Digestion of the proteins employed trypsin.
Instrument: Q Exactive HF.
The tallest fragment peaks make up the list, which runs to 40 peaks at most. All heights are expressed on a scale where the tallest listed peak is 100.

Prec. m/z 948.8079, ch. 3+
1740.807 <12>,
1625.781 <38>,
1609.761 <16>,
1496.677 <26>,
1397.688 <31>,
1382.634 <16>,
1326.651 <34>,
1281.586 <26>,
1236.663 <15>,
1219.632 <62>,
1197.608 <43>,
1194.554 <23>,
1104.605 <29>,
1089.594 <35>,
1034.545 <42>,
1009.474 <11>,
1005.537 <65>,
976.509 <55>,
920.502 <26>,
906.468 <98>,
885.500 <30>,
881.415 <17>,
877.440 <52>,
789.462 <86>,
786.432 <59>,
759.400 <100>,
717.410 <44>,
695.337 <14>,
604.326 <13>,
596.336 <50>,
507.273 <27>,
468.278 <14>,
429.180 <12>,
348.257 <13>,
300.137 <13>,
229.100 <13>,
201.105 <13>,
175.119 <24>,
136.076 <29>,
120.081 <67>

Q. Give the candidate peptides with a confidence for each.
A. [TMTpro]-YQYFVVDPMAEYNMPQYILR
ID confidence: 0.99

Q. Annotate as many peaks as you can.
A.
ion	m/z
imm. F	120.081
imm. Y	136.076
y1	175.119
internal PM-CO	201.105
internal PM	229.100
internal PMA	300.137
internal PMAE	429.180
b1	468.278
b2	596.336
b3	759.400
y6	789.462
b4	906.468
y7	920.502
b5	1005.537
y8	1034.545
b6	1104.605
y9	1197.608
b7	1219.632
y10	1326.651
y11	1397.688
y13	1625.781
y14	1740.807

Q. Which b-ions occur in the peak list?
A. b1, b2, b3, b4, b5, b6 and b7.

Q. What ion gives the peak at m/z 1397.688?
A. For m/z 1397.688, the assignment is y11: the last 11 residues (AEYNMPQYILR), charge 1+.

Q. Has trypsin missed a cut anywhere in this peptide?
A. None.